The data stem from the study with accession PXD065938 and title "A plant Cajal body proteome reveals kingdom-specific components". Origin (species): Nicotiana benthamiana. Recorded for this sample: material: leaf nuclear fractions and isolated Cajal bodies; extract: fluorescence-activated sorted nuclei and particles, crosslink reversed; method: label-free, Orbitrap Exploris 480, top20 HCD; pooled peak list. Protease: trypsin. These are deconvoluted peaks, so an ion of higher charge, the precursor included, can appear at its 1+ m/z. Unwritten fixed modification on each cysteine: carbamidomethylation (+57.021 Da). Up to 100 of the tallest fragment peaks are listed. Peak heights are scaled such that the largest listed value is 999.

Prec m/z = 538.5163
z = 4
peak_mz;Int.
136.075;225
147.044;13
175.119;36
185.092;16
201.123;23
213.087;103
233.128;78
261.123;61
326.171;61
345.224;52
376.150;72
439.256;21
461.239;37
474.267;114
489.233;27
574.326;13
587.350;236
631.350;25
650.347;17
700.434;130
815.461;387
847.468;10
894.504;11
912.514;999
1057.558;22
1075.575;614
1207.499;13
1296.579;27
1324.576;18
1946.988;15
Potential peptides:
1) GM[Oxidation]EVIDTGAPISVPVGGATLGR plus a calcium ion in place of two protons (+37.947 Da), site not determined (prob. 0.40)
Annotated peaks:
y1: 175.119
y3: 345.224
y6: 574.326
y7: 631.350
b12-H2O: 1207.499
a13: 1296.579
b13: 1324.576
y20: 1946.988